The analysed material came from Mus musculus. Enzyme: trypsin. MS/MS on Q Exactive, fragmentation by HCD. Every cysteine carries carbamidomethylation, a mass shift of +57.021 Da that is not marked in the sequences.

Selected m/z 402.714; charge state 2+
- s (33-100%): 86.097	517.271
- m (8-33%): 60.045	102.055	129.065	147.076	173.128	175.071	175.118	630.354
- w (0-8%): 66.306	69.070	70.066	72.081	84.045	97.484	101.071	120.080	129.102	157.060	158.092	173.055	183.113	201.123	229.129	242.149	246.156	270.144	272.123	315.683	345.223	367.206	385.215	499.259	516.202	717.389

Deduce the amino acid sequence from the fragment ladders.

The precursor sits at m/z 402.714 with charge 2+, so the neutral mass is 803.413 Da.

y ladder from the C-terminus, baseline water + proton = 19.018:
y1 175.118: +156.100 = R
y2 246.156: +71.038 = A
y3 345.223: +99.067 = V
y5 517.271: +172.048 = possibly D + G
y6 630.354: +113.083 = L/I
y7 717.389: +87.035 = S
Final y -> MH+: 87.03 = S

These steps get as far as SSL[172.048 Da]VAR, leaving the gaps open. Read L as L or I.

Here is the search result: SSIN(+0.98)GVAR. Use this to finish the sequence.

172.048: N(+0.98)G, 172.048 by calculation
The peptide's calculated mass is 803.414 Da.

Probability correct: 98%
Labelled peaks: 86.097 imm L/I | 517.271 y5 | 147.076 a2 | 630.354 y6 | 175.071 b2 | 175.118 y1 | 60.045 a1 | 173.128 internal-SI-CO | 270.144 b3-H2O | 201.123 internal-SI | 229.129 y2-NH3 | 246.156 y2 | 72.081 imm V | 158.092 y1-NH3 | 717.389 y7 | 183.113 internal-SI-H2O | 272.123 internal-N(+0.98)GV | 385.215 y4-NH3 | 345.223 y3 | 157.060 b2-H2O | 315.683 y6++ | 173.055 internal-N(+0.98)G